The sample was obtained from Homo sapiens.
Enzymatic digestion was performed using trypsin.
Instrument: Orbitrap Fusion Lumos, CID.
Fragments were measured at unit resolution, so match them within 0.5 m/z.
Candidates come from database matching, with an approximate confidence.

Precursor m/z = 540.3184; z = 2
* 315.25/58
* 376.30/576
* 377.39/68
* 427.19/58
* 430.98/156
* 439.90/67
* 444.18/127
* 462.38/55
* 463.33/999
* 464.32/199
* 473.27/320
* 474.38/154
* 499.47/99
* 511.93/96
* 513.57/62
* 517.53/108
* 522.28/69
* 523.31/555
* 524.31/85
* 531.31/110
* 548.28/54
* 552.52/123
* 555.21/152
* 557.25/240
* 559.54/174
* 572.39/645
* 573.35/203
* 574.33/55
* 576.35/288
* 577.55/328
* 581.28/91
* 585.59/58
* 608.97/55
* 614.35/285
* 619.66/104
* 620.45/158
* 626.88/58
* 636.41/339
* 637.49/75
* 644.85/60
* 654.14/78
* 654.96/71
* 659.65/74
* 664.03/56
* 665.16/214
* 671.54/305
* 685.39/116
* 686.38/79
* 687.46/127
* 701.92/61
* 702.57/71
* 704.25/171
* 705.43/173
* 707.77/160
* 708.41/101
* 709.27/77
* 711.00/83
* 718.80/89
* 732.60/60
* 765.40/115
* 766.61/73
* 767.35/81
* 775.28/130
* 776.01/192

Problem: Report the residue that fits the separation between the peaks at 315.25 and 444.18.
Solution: gap=128.93; residue=glutamate (E); residue mass=129.04

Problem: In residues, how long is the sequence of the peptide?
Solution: 7 amino acid residues.

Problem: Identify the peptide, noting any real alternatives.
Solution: SNLELFK[TMT6plex] (almost certain)

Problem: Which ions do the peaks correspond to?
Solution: 315.25: b3 | 376.30: y1 | 377.39: y1 13C | 427.19: b4-NH3 | 439.90: y5 2+ | 444.18: b4 | 523.31: y2 | 524.31: y2 13C | 531.31: precursor-H2O 2+ | 557.25: b5 | 636.41: y3 | 637.49: y3 13C | 704.25: b6 | 765.40: y4